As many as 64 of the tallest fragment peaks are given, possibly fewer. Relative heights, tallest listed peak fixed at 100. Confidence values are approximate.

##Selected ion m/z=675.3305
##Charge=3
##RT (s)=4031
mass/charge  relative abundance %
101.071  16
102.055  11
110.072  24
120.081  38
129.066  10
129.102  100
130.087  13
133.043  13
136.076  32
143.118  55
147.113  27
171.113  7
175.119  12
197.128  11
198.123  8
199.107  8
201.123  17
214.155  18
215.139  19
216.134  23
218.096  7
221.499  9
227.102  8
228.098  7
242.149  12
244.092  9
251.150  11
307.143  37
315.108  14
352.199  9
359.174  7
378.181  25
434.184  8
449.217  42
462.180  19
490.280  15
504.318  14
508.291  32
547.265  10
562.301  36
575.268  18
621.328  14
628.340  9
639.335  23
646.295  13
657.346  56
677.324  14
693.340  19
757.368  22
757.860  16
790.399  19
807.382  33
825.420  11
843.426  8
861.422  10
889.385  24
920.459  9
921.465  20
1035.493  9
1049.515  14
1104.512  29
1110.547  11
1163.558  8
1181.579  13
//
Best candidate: SKPGC[Carbamidomethyl]FIAGADINMLAAC[Carbamidomethyl]K - near certain, 99%
Mods: carbamidomethylation on C5 and carbamidomethylation on C18
Formula: C86H142N24O26S3
Explained intensity: 48%
Backbone bonds with an ion: 12 of 18
Taxon: Homo sapiens
Observed mass: 2022.970 Da
Order taken from the database: S1-K2, P3-I7, G9-A10
Peak annotations: {"immonium F": 120.081, "y1-H2O": 129.102, "y1-NH3": 130.087, "immonium C(cam)": 133.043, "y1": 147.113, "b2-H2O": 198.123, "b2-NH3": 199.107, "b2": 216.134, "internal-IAG": 242.149, "internal-GAD": 244.092, "y2": 307.143, "b4-H2O": 352.199, "internal-INM": 359.174, "y3": 378.181, "y4": 449.217, "internal-PGC[Carbamidomethyl]F": 462.180, "y5": 562.301, "internal-PGC[Carbamidomethyl]FI": 575.268, "y6": 693.340, "b7": 790.399, "y7": 807.382, "b8-H2O": 843.426, "b8": 861.422, "y8": 920.459, "y9": 1035.493, "b11": 1104.512, "y11": 1163.558}

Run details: Species of origin: Homo sapiens. Sample conditions: material: liver tissue; method: LC-MS/MS, Q Exactive HF. How were the ions fragmented? By HCD.